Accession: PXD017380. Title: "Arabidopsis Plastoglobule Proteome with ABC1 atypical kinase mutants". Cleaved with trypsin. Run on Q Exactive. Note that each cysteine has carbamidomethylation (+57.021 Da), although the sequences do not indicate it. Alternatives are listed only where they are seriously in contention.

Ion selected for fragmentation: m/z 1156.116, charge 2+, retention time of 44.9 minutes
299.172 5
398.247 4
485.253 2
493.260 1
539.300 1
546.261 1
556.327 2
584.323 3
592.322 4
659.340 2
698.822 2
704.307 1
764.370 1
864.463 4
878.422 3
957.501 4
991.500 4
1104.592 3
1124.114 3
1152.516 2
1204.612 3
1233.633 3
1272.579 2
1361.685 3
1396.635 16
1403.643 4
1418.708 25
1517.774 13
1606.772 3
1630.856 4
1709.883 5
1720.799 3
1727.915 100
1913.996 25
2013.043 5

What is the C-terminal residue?
Arginine, symbol R.

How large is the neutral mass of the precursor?
Neutral mass = 2 × (m/z − 1.00728) = 2310.217 Da.

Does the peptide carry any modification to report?
No modifications to list.

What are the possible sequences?
AQVVWPIVGQEILNGDVGGGFR
Probability: 99%
Next best: none found

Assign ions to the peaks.
1727.915 = y17; 1913.996 = y18; 1418.708 = y14; 1517.774 = y15; 299.172 = b3; 1709.883 = y17-H2O; 2013.043 = y19; 957.501 = y18++; 592.322 = y6; 991.500 = y10; 1630.856 = y16; 398.247 = b4; 864.463 = y17++; 1361.685 = y13; 1233.633 = y12; 584.323 = b5; 1104.592 = y11; 878.422 = y9; 556.327 = a5; 764.370 = y8; 493.260 = y5

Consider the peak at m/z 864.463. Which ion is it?
Ion: y17++. m/z: 864.463. Corresponds to the last 17 residues (PIVGQEILNGDVGGGFR), charge 2+.